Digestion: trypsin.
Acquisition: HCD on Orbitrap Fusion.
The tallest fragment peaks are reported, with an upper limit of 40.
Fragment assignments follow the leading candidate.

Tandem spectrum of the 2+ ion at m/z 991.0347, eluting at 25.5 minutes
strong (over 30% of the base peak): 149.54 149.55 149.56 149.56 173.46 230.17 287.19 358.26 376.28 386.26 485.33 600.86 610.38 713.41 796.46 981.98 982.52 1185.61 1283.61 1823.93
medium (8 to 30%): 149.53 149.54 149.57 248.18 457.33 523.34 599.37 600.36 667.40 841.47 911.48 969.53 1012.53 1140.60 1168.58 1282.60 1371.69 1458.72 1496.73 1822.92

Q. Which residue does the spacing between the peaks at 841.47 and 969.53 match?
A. Gap 128.06: glutamine (Q), residue mass 128.06.

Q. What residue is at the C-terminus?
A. Lysine, K.

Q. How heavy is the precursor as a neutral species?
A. It is 1980.055 Da, since (m/z − 1.00728) × 2 gives that value.

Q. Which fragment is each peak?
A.
- intact tag, 230.17
- b(1)+, 287.19
- a(2)+, 358.26
- y(1)+, 376.28
- b(2)+, 386.26
- a(3)+, 457.33
- b(3)+, 485.33
- y(2)+, 523.34
- b(4)+, 599.37
- y(3)+, 610.38
- b(5)+, 713.41
- y(4)+, 796.46
- b(6)+, 841.47
- y(5)+, 911.48
- b(7)+, 969.53
- prec-NH3++, 982.52
- y(6)+, 1012.53
- y(7)+, 1140.60
- b(9)-NH3+, 1168.58
- b(9)+, 1185.61
- b(10)+, 1371.69
- b(11)+, 1458.72
- y(10)+, 1496.73

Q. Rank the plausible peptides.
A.
- [TMT6plex]-GVVNNQQTDWSFK[TMT6plex] (99%)